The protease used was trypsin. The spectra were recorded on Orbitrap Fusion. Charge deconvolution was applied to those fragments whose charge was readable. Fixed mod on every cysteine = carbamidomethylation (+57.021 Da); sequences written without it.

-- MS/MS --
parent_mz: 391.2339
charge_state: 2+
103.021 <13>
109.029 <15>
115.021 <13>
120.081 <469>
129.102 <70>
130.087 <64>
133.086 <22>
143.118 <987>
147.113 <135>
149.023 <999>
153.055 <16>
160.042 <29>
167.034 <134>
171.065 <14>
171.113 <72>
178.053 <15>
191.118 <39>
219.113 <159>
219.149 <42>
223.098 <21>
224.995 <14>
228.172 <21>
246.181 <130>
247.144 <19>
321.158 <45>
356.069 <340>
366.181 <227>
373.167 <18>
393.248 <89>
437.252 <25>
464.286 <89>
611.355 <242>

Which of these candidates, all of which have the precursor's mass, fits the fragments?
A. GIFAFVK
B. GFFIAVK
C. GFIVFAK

Option A.

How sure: 99%
Ion assignments: a2 at 143.118; immonium F at 120.081; y5 at 611.355; int. FAF at 366.181; int. FA at 219.113; y1 at 147.113; y2 at 246.181; y3 at 393.248; y4 at 464.286; b2 at 171.113; y1-18 at 129.102; y1-17 at 130.087; int. FV-28 at 219.149; int. FA-28 at 191.118; y2-18 at 228.172; int. FV at 247.144